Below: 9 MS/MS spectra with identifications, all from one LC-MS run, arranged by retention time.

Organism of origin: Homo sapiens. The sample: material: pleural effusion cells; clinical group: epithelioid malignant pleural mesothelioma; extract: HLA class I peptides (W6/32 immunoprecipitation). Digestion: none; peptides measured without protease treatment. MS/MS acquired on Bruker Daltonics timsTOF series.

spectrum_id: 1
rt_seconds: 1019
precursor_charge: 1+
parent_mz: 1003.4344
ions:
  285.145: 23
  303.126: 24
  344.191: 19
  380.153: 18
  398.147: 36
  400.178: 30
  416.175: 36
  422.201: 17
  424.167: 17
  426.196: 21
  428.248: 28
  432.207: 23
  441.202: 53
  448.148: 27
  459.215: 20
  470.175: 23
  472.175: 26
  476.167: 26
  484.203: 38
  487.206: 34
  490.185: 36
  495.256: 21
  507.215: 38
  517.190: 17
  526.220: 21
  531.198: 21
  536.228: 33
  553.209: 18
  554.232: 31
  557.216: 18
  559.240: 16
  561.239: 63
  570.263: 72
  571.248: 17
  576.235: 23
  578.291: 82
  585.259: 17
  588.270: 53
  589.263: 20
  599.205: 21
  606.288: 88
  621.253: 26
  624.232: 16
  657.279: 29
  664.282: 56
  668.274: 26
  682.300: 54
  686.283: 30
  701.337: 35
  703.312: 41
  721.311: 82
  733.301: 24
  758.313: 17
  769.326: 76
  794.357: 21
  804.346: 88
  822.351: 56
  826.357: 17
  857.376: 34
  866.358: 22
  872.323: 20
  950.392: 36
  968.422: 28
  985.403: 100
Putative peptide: FSSQGVDTY, 0.99
Calculated monoisotopic mass: 1002.4294 Da
Bonds covered: 7 of 8
Fragment ions:
398.147 → y3
554.232 → y5
682.300 → y6
769.326 → y7
507.215 → b5
606.288 → b6
721.311 → b7
822.351 → b8
536.228 → y5-H2O
664.282 → y6-H2O
490.185 → b5-NH3
588.270 → b6-H2O
589.263 → b6-NH3
703.312 → b7-H2O
804.346 → b8-H2O
578.291 → a6
794.357 → a8
985.403 → precursor-H2O
303.126 → SSQ internal
400.178 → QGVD internal

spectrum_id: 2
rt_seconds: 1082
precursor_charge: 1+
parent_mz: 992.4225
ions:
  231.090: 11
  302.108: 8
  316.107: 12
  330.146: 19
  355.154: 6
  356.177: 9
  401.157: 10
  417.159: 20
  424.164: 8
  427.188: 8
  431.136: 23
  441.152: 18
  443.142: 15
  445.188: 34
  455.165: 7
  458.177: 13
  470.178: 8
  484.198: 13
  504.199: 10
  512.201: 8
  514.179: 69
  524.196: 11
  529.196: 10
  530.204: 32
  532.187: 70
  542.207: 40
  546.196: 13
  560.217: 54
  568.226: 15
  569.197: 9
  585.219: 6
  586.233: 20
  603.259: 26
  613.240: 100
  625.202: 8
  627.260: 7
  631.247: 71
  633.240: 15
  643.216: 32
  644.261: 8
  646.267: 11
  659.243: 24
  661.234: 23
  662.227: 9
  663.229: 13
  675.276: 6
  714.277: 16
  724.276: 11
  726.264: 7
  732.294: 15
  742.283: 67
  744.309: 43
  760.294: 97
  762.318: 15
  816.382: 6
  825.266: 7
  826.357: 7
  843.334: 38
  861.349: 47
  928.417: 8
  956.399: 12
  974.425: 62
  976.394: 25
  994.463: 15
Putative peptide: TEVDDAETL, 0.90
Calculated monoisotopic mass: 991.4346 Da
Bonds covered: 6 of 8
Fragment ions:
231.090 → b2
445.188 → b4
560.217 → b5
631.247 → b6
760.294 → b7
861.349 → b8
744.309 → y7-H2O
427.188 → b4-H2O
542.207 → b5-H2O
613.240 → b6-H2O
742.283 → b7-H2O
843.334 → b8-H2O
603.259 → a6
732.294 → a7
974.425 → precursor-H2O
316.107 → DAE internal
401.157 → VDDA internal
417.159 → DAET internal
431.136 → DDAE internal

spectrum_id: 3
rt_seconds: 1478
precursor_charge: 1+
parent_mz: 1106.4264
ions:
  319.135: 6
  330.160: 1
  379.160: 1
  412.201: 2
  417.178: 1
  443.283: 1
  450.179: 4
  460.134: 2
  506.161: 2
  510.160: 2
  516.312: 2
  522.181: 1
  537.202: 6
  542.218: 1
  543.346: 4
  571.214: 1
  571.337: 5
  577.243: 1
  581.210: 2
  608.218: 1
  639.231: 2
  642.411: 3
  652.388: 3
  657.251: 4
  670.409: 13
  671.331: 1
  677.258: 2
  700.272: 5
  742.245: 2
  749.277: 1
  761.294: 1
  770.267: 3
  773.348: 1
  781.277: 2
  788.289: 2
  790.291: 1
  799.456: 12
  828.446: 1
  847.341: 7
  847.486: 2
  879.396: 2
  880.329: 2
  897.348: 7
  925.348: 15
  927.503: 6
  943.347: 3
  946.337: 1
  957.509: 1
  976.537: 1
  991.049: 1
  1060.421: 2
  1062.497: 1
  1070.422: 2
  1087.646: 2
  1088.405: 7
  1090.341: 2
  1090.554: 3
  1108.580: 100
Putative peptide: GSDFYSMHY, 0.99
Calculated monoisotopic mass: 1105.4175 Da
Bonds covered: 5 of 8
Fragment ions:
319.135 → y2
450.179 → y3
700.272 → y5
847.341 → y6
657.251 → b6
788.289 → b7
925.348 → b8
897.348 → a8
1088.405 → precursor-H2O

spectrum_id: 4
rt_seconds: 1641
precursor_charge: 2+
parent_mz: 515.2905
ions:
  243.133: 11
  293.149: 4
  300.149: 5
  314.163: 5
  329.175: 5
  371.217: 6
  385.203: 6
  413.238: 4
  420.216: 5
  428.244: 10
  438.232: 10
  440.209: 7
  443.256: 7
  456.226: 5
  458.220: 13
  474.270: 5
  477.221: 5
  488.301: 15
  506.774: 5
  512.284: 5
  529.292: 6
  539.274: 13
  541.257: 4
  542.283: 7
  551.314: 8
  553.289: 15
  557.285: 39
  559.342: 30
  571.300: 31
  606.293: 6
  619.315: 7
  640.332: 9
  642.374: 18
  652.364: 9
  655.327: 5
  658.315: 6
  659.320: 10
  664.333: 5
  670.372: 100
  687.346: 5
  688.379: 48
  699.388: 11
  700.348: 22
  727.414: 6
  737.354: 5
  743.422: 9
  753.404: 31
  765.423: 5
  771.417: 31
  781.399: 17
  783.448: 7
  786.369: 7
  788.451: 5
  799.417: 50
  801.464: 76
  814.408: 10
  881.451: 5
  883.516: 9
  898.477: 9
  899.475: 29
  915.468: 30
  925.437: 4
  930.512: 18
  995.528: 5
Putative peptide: VELEAKEVL, 0.99
Calculated monoisotopic mass: 1028.5754 Da
Bonds covered: 8 of 8
Fragment ions:
488.301 → y4
559.342 → y5
688.379 → y6
801.464 → y7
930.512 → y8
542.283 → b5
670.372 → b6
799.417 → b7
898.477 → b8
783.448 → y7-H2O
652.364 → b6-H2O
781.399 → b7-H2O
881.451 → b8-NH3
642.374 → a6
506.774 → precursor-NH3 2+
243.133 → EL internal
314.163 → LEA internal
329.175 → EAK internal
458.220 → EAKE internal
Apparently also in the isolation window: KEIGELTQL, 2+, precursor 515.79. Ions: b4 428.244, b5 557.285, b7 771.417, b8 899.475

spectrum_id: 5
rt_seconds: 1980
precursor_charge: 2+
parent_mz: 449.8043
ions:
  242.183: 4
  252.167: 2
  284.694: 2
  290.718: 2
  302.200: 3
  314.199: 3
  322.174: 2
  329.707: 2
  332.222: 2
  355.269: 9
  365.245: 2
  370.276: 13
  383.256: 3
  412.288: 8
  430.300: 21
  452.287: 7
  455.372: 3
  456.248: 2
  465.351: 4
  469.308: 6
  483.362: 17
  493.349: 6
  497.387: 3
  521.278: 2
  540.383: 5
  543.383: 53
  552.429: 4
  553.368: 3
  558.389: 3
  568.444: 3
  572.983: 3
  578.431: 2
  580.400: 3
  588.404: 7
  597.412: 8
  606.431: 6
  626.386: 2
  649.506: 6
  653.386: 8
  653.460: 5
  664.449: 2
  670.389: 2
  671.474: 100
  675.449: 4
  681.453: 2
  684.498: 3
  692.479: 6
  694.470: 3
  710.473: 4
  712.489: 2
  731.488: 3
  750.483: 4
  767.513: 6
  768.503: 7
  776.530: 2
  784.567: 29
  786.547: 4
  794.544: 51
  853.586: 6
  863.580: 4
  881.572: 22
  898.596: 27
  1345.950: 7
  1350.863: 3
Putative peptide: NLKLKIGL, 0.95
Calculated monoisotopic mass: 897.6011 Da
Bonds covered: 7 of 7
Fragment ions:
302.200 → y3
430.300 → y4
543.383 → y5
671.474 → y6
784.567 → y7
469.308 → b4
597.412 → b5
710.473 → b6
767.513 → b7
412.288 → y4-H2O
452.287 → b4-NH3
692.479 → b6-H2O
750.483 → b7-NH3
898.596 → precursor
242.183 → LK internal
355.269 → LKL internal
370.276 → KLK internal
483.362 → LKLK internal

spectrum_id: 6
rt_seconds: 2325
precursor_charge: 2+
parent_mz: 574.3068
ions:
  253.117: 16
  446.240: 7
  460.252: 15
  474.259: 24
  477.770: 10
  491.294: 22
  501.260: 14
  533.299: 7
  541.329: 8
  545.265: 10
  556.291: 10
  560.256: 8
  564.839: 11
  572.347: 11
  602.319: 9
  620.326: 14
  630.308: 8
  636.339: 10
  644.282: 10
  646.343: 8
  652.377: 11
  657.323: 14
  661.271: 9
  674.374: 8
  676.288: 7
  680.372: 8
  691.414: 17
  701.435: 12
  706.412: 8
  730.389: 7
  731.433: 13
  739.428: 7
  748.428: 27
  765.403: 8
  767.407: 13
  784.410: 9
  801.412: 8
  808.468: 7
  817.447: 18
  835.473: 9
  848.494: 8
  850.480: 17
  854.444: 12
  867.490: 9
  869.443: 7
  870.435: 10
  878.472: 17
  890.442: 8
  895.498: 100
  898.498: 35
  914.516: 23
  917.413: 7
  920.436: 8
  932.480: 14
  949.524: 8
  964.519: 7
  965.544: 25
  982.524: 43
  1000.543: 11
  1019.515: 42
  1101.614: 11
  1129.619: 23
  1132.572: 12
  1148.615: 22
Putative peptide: KSFKLSGFSF, 0.99
Calculated monoisotopic mass: 1146.6073 Da
Bonds covered: 7 of 9
Fragment ions:
253.117 → y2
657.323 → y6
932.480 → y8
1019.515 → y9
491.294 → b4
691.414 → b6
748.428 → b7
895.498 → b8
982.524 → b9
767.407 → y7-H2O
501.260 → y9-H2O 2+
674.374 → b6-NH3
878.472 → b8-NH3
964.519 → b9-H2O

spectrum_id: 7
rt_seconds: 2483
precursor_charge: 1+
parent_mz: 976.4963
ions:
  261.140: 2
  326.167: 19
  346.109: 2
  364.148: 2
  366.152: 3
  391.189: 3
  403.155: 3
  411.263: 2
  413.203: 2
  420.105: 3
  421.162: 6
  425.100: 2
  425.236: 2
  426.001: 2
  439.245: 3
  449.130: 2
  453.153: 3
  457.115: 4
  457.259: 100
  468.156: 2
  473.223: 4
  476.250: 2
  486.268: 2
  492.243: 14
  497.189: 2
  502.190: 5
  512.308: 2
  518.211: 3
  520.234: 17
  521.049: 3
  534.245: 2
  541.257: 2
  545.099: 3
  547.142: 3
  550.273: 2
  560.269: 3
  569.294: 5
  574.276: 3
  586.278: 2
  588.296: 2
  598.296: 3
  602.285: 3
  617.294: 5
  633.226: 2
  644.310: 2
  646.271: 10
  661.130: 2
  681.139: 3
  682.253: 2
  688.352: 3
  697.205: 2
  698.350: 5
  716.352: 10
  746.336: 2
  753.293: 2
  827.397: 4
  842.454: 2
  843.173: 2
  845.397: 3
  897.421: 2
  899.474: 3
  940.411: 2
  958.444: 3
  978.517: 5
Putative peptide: FESGVPVEL, 0.90 or NYLEPVEL, 0.10
More than one sequence is compatible with the scan.
Calculated monoisotopic mass: 975.4913 Da
Bonds covered: 6 of 8
Fragment ions for the first candidate:
261.140 → y2
457.259 → y4
364.148 → b3
421.162 → b4
520.234 → b5
617.294 → b6
716.352 → b7
845.397 → b8
439.245 → y4-H2O
403.155 → b4-H2O
698.350 → b7-H2O
827.397 → b8-H2O
492.243 → a5
688.352 → a7
326.167 → PVE internal
425.236 → VPVE internal

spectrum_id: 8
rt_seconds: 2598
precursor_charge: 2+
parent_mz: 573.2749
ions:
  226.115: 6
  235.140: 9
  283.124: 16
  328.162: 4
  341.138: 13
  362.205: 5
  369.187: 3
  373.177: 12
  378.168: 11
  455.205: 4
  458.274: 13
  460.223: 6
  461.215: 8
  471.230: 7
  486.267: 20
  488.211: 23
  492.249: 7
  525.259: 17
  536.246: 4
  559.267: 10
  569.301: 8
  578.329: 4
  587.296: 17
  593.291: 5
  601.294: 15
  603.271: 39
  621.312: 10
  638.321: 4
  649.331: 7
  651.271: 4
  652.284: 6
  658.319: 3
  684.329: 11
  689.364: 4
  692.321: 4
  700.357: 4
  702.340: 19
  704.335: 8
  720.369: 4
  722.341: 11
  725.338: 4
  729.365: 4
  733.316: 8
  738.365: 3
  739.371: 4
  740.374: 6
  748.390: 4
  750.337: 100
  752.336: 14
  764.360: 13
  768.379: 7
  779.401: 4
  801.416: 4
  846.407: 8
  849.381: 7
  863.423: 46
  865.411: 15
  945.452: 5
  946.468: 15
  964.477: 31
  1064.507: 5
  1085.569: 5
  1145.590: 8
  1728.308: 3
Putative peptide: SERDVYLTY, 0.99
Calculated monoisotopic mass: 1144.5401 Da
Bonds covered: 6 of 8
Fragment ions:
283.124 → y2
559.267 → y4
658.319 → y5
373.177 → b3
488.211 → b4
587.296 → b5
750.337 → b6
863.423 → b7
964.477 → b8
733.316 → b6-NH3
846.407 → b7-NH3
946.468 → b8-H2O
722.341 → a6
378.168 → DVY internal

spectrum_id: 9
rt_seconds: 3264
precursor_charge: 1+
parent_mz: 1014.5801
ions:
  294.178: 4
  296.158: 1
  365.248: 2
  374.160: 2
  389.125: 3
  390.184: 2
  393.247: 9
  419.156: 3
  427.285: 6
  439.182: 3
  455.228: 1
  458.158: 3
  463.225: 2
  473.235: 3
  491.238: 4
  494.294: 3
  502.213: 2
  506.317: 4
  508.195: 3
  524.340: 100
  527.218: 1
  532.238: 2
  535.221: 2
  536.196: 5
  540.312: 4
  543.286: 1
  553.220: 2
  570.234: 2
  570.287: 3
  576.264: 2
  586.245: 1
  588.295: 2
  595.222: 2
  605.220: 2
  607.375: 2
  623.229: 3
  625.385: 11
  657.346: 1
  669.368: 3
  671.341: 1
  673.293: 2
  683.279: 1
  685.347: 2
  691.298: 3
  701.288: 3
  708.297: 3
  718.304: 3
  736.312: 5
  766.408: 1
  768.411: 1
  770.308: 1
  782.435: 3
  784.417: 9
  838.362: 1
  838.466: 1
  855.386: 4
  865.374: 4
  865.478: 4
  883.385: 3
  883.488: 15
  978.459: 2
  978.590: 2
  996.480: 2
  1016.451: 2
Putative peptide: FEITPPVVL, 0.99
Calculated monoisotopic mass: 1013.5797 Da
Bonds covered: 6 of 8
Fragment ions:
427.285 → y4
524.340 → y5
625.385 → y6
491.238 → b4
588.295 → b5
685.347 → b6
784.417 → b7
883.488 → b8
607.375 → y6-H2O
473.235 → b4-H2O
570.287 → b5-H2O
766.408 → b7-H2O
865.478 → b8-H2O
657.346 → a6
294.178 → PPV internal
296.158 → TPP internal
393.247 → PPVV internal